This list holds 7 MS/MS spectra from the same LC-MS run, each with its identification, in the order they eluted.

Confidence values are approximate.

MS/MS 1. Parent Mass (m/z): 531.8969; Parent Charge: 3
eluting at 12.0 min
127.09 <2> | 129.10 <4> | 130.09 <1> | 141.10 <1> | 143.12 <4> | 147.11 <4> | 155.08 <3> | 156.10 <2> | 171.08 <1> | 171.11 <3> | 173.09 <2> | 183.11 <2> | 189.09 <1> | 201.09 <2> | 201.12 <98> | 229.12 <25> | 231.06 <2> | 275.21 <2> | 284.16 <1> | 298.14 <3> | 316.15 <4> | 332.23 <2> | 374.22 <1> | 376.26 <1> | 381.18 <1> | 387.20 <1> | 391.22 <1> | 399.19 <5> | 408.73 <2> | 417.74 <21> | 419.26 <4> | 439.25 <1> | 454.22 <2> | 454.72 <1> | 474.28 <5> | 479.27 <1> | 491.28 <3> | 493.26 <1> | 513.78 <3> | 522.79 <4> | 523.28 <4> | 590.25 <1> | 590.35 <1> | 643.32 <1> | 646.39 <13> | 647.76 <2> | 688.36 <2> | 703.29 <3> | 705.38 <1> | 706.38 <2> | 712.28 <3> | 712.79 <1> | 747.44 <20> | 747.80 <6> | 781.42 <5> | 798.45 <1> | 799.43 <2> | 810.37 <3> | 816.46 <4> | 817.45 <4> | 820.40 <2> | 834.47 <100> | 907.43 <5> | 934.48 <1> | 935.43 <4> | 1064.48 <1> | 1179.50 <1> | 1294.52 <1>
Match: VAEDDEDDDVDTKK
Confidence: fairly confident
Not ruled out: none
Share of listed intensity explained: 12%
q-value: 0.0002
Order taken from the database: none
Peak assignments:
  129.10 y1-H2O
  130.09 y1-NH3
  143.12 a2
  147.11 y1
  171.11 b2
  275.21 y2
  376.26 y3
  491.28 y4
  590.25 y10 2+
  590.35 y5
  647.76 y11 2+
  688.36 y6-NH3
  703.29 y12-H2O 2+
  705.38 y6
  712.28 y12 2+
  747.80 y13 2+
  820.40 y7
  935.43 y8
  1064.48 y9
  1179.50 y10
  1294.52 y11

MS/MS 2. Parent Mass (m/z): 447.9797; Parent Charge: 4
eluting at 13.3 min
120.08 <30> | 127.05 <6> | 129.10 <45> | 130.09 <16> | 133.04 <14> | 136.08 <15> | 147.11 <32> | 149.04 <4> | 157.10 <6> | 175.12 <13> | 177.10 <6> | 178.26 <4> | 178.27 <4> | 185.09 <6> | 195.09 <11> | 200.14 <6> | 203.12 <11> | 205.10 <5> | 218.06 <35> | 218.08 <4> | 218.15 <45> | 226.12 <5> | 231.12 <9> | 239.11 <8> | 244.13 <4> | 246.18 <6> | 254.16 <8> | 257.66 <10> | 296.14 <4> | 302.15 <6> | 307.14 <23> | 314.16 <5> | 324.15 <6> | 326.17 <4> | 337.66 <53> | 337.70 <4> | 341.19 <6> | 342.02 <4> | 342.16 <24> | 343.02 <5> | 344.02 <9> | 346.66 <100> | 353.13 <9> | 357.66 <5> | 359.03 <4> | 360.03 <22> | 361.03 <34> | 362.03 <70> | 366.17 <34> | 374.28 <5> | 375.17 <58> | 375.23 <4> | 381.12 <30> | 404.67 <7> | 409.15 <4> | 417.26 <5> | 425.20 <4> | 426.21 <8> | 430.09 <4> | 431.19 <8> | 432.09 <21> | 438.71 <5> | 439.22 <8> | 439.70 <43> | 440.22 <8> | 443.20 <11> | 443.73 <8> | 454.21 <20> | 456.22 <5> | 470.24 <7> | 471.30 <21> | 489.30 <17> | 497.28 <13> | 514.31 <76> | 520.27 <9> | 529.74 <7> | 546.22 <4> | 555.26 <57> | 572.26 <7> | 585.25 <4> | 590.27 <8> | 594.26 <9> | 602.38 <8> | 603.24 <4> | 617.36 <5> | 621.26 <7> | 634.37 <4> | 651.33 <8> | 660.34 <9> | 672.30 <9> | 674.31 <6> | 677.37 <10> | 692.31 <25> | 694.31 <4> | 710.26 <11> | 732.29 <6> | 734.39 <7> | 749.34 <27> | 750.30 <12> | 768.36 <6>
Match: RPSESDKEEELDKVK
Confidence: fairly confident
Not ruled out: none
Share of listed intensity explained: 14%
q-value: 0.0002
Protein match: A-kinase anchor protein 12 (Akap12, Q9WTQ5)
Order taken from the database: R1-P2, S5-D6, K7-E9
Peak assignments:
  129.10 y1-H2O
  130.09 y1-NH3
  147.11 y1
  246.18 y2
  254.16 b2
  341.19 b3
  374.28 y3
  443.73 precursor-NH3 4+
  456.22 b8-H2O 2+
  470.24 b4
  489.30 y4
  529.74 b9 2+
  585.25 b10-H2O 2+
  594.26 b10 2+
  602.38 y5
  651.33 y11-H2O 2+
  660.34 y11 2+
  672.30 b6
Likely interfering peptide: FGHTFC(cam)K, 2+, precursor 448.71. Ions: b2 205.10, y2 307.14, b3 342.16, b4 443.20, y3 454.21, y4 555.26, b5 590.27, y5 692.31, y6 749.34

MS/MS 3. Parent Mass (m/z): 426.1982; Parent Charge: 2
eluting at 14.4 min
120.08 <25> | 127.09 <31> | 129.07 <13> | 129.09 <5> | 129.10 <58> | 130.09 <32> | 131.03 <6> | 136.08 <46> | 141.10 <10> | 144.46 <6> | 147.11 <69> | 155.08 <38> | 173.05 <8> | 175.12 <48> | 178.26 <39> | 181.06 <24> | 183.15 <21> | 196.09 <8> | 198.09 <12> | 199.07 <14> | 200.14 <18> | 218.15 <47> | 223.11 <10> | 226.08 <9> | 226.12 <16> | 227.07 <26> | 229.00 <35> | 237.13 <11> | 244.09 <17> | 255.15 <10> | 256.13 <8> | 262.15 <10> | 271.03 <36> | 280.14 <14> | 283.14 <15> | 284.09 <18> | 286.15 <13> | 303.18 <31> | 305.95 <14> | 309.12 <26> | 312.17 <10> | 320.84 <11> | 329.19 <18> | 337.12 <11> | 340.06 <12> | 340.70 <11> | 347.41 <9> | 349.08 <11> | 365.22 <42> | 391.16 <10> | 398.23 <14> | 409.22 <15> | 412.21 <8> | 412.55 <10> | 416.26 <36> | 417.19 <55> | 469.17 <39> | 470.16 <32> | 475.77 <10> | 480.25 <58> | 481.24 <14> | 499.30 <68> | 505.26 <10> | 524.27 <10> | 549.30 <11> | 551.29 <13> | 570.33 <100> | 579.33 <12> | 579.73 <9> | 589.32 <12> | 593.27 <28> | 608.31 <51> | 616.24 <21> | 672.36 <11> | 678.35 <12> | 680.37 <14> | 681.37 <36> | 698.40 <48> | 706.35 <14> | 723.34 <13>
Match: QDGADFAK
Confidence: confident
Not ruled out: none
Share of listed intensity explained: 36%
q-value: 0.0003
Protein match: Fructose-bisphosphate aldolase (Aldoart2, A6ZI47)
Order taken from the database: none
Peak assignments:
  120.08 imm. F
  129.10 y1-H2O
  130.09 y1-NH3
  147.11 y1
  200.14 y2-H2O
  218.15 y2
  226.08 b2-H2O
  227.07 b2-NH3
  244.09 b2
  284.09 b3-NH3
  365.22 y3
  391.16 GADF internal
  417.19 precursor-H2O 2+
  469.17 b5-H2O
  470.16 b5-NH3
  480.25 y4
  551.29 y5
  608.31 y6
  616.24 b6-H2O
  723.34 y7

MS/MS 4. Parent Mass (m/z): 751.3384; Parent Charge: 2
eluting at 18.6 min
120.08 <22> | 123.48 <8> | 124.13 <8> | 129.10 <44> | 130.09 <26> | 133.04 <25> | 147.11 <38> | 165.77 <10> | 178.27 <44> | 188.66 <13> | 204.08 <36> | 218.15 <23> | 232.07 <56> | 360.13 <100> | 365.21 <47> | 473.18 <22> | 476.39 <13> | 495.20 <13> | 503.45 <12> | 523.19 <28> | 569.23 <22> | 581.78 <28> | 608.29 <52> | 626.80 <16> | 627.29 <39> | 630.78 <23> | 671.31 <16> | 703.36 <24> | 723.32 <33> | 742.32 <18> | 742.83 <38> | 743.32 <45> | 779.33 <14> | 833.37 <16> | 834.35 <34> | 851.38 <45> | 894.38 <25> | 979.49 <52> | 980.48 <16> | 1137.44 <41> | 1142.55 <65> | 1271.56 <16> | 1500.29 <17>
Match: C(cam)AQYKQDGADFAK
Confidence: confident
Not ruled out: none
Share of listed intensity explained: 77%
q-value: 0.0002
Protein match: Fructose-bisphosphate aldolase (Aldoart2, A6ZI47)
Order taken from the database: G8-D10
Peak assignments:
  120.08 imm. F
  129.10 y1-H2O
  130.09 y1-NH3
  133.04 a1
  147.11 y1
  204.08 a2
  218.15 y2
  232.07 b2
  360.13 b3
  365.21 y3
  495.20 a4
  523.19 b4
  569.23 b10 2+
  608.29 y6
  626.80 y11-H2O 2+
  627.29 y11-NH3 2+
  671.31 y12 2+
  723.32 y7
  742.32 precursor-H2O 2+
  742.83 precursor-NH3 2+
  779.33 b6
  833.37 y8-H2O
  834.35 y8-NH3
  851.38 y8
  894.38 b7
  979.49 y9
  1137.44 b10
  1142.55 y10

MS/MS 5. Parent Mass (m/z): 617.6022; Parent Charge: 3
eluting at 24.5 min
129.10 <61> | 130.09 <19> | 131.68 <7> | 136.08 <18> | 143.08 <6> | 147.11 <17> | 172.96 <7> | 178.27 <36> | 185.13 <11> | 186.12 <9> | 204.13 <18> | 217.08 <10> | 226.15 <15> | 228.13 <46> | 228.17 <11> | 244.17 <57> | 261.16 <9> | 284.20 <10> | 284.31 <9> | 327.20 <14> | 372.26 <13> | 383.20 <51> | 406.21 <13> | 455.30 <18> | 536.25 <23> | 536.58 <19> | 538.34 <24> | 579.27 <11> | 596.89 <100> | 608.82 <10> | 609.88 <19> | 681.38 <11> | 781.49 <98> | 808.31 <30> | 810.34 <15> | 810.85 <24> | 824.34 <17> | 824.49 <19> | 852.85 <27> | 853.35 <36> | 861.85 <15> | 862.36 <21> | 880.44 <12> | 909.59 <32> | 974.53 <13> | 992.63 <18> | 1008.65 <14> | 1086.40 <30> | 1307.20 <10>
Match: DEYREDYDAGRGGYGK
Confidence: fairly confident
Not ruled out: none
Share of listed intensity explained: 33%
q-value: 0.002
Protein match: Nuclear cap-binding protein subunit 2 (Ncbp2, Q9CQ49)
Order taken from the database: D1-E2, Y3-D6, Y7-D8, A9-Y14
Peak assignments:
  129.10 y1-H2O
  130.09 y1-NH3
  136.08 imm. Y
  147.11 y1
  186.12 y2-H2O
  204.13 y2
  217.08 a2
  383.20 y8 2+
  406.21 y4-H2O
  536.25 y14 3+
  808.31 b6
  824.34 b14 2+
  852.85 b15 2+
  853.35 b15 2+ M+1
  1086.40 b8

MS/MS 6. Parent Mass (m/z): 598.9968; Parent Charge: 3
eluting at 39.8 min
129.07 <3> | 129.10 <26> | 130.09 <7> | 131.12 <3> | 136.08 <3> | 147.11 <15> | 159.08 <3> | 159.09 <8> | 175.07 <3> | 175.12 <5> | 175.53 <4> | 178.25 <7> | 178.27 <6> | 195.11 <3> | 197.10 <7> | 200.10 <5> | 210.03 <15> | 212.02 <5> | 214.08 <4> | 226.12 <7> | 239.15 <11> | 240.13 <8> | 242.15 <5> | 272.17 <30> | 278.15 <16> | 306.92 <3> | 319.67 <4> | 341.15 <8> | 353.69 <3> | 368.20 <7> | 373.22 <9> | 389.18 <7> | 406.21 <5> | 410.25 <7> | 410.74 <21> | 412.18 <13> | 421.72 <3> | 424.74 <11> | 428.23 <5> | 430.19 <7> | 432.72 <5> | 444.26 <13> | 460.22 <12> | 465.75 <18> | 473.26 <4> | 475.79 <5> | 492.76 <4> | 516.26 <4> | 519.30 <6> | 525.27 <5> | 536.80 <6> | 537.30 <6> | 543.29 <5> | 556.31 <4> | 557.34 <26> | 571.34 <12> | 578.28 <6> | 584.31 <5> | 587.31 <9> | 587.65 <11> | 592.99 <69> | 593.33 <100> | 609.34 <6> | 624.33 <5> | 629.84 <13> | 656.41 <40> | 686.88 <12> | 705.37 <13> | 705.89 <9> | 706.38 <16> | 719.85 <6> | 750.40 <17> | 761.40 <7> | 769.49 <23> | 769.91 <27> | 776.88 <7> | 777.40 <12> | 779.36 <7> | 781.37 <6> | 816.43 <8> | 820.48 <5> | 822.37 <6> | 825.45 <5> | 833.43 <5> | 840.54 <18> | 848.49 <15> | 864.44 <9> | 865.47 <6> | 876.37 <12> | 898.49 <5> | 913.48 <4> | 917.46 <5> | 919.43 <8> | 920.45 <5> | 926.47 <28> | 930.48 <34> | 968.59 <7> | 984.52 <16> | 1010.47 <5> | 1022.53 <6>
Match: QKQNRPIPQWIQMK
Confidence: confident
Not ruled out: none
Share of listed intensity explained: 46%
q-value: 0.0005
Protein match: Large ribosomal subunit protein eL39-like (Rpl39l, Q9CQD0)
Order taken from the database: N4-I7
Peak assignments:
  129.10 y1-H2O
  130.09 y1-NH3
  147.11 y1
  159.09 imm. W
  226.12 PQ internal
  239.15 b2-H2O
  240.13 b2-NH3
  242.15 IQ internal
  278.15 y2
  319.67 b5-NH3 2+
  368.20 b3-NH3
  389.18 y3-NH3
  406.21 y3
  424.74 b7-NH3 2+
  428.23 QWI internal
  465.75 y7 2+
  473.26 b8-NH3 2+
  519.30 y4
  536.80 b9-H2O 2+
  537.30 b9-NH3 2+
  556.31 y13 3+
  592.99 precursor-H2O 3+
  593.33 precursor-NH3 3+
  629.84 b10-H2O 2+
  686.88 b11-NH3 2+
  705.37 y5
  705.89 y11 2+
  750.40 b12-H2O 2+
  761.40 y12-NH3 2+
  769.91 y12 2+
  816.43 b13-NH3 2+
  825.45 y13-NH3 2+
  833.43 y6
  930.48 y7
Likely interfering peptide: ETQALVLAPTR, 2+, precursor 599.84. Ions: y1 175.12, y3 373.22, b4 430.19, y4 444.26, y5 557.34, y6 656.41, y7 769.49, y9 968.59

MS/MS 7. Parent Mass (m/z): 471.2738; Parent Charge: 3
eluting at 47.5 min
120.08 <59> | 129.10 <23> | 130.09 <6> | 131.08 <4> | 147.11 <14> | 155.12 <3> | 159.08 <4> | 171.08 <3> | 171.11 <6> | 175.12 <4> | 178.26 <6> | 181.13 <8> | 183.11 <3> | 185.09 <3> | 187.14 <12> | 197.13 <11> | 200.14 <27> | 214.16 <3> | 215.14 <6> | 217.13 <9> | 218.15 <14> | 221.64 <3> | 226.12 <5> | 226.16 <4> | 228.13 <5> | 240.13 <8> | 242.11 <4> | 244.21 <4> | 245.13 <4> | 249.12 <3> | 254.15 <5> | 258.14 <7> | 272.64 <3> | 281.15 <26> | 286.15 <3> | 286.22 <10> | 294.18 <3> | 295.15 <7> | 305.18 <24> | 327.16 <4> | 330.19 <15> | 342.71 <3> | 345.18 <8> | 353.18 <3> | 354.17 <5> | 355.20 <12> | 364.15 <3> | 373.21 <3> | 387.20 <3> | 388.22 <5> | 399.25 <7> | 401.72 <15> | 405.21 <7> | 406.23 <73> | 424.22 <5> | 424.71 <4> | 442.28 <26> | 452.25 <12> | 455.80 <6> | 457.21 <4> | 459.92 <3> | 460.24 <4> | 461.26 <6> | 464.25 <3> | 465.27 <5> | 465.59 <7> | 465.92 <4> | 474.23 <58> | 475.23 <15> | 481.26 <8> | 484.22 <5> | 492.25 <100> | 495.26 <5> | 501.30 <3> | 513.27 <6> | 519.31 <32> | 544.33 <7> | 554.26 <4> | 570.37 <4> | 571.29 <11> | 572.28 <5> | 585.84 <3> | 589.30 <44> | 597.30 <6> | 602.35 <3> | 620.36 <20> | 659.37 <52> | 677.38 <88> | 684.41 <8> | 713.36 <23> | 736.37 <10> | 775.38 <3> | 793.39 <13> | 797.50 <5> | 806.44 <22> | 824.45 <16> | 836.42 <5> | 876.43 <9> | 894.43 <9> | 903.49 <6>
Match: QLEMILNKPGLR
Confidence: fairly confident
Not ruled out: none
Share of listed intensity explained: 8%
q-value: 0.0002
Protein match: Aldo-keto reductase family 1, member C-like (Akr1cl, Q3UXL1)
Order taken from the database: Q1-L2, E3-M4, P9-L11
Peak assignments:
  175.12 y1
  214.16 a2
  221.64 y4 2+
  342.71 y6 2+
  353.18 b3-H2O
  354.17 b3-NH3
  399.25 y7 2+
  442.28 y4
  455.80 y8 2+
  465.27 precursor-H2O 3+
  484.22 b4-H2O
  570.37 y5
  585.84 y10 2+
  597.30 b5-H2O
  684.41 y6
  797.50 y7

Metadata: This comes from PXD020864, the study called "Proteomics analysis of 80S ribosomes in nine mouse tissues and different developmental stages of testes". The analysed material came from Mus musculus. Conditions of this sample: material: testis; time: adult; extract: 80S ribosome (monosome) proteins. Proteolysis: trypsin. These are HCD spectra acquired on Orbitrap Fusion Lumos.